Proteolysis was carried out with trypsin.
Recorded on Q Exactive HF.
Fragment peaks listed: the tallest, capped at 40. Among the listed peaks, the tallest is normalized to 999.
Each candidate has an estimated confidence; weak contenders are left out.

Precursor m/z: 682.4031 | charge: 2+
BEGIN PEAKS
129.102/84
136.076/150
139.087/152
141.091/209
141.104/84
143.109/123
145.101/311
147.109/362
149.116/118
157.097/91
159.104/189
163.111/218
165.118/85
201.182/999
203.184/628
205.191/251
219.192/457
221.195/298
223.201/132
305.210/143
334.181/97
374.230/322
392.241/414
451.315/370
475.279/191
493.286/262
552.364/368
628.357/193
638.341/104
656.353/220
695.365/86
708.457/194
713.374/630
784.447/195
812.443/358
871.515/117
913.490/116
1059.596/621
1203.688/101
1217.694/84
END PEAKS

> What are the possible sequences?
[+304.2054]-STYGVTK[+304.2054], probability 99%

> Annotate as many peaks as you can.
imm(Y) = 136.076; intact tag = 305.210; b1 = 392.241; y1 = 451.315; b2-H2O = 475.279; b2 = 493.286; y2 = 552.364; a3 = 628.357; b3-H2O = 638.341; b3 = 656.353; b4-H2O = 695.365; y4 = 708.457; b4 = 713.374; a5 = 784.447; b5 = 812.443; y5 = 871.515; b6 = 913.490

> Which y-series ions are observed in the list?
y1, y2, y4 and y5.

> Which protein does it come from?
Heterogeneous nuclear ribonucleoprotein U-like protein 2 (HNRNPUL2, A0A452FDC9), residues 284 to 290; the same sequence is also encoded elsewhere (other genes: 1).

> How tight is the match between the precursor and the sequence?
Referenced to the computed m/z of 682.4057, the error is -3.8 ppm.